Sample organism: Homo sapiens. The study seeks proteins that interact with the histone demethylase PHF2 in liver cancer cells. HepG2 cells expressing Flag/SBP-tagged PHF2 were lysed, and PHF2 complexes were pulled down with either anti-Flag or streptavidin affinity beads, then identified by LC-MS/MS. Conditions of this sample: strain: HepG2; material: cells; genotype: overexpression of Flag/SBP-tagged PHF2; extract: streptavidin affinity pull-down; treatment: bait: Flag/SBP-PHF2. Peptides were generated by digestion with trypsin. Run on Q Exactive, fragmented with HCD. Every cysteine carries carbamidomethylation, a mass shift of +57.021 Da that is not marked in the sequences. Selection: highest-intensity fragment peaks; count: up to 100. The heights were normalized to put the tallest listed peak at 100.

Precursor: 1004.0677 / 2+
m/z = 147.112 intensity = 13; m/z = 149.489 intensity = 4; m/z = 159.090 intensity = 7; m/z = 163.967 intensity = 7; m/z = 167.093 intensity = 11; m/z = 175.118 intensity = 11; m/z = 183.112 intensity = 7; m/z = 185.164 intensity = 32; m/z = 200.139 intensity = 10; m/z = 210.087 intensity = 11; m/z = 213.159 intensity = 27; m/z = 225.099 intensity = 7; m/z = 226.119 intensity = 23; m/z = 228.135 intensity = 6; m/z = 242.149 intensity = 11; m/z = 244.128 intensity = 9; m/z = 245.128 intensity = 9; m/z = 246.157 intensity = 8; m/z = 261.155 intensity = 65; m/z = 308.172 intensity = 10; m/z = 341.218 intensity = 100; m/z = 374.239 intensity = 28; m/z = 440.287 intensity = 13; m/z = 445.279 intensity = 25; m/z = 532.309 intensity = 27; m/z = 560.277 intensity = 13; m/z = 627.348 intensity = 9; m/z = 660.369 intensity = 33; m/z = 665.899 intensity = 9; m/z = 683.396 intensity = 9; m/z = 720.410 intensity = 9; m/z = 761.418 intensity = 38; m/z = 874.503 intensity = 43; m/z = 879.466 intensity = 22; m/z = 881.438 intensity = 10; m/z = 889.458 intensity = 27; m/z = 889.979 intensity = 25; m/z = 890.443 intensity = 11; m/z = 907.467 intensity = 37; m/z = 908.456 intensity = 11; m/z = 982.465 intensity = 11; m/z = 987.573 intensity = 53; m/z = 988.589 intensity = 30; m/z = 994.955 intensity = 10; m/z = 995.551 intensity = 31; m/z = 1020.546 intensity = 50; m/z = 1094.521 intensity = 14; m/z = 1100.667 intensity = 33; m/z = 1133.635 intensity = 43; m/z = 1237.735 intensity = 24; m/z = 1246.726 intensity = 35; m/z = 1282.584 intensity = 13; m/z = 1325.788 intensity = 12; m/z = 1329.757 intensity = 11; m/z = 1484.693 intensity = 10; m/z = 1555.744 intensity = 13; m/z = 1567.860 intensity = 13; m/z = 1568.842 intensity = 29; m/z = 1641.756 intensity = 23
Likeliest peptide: VIQVENSHIILTGASALNK
Conf.: 0.99
Next best: none in contention
Calculated monoisotopic mass: 2006.1160 Da | Explained intensity: 70% | Cleavages seen: 14 of 18 | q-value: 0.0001 | Precursor neutral mass: 2006.121 Da | Residues whose order the peaks leave open: V1-I2, E5-S7, G13-A14
Interpreted peaks:
y1: 147.11
y2: 261.16
y3: 374.24
y4: 445.28
y5: 532.31
y7: 660.37
y8: 761.42
y9: 874.50
y10: 987.57
y11: 1100.67
y12: 1237.74
y15: 1567.86
b2: 213.16
b3: 341.22
b4: 440.29
b8: 907.47
b9: 1020.55
b10: 1133.64
b11: 1246.73
y2-NH3: 244.13
b8-H2O: 889.46
b8-NH3: 890.44
b12-H2O: 1329.76
a2: 185.16
a8: 879.47
precursor-NH3^2+: 995.55
internal QV-CO: 200.14
internal SH: 225.10
internal QV: 228.14
internal IQ: 242.15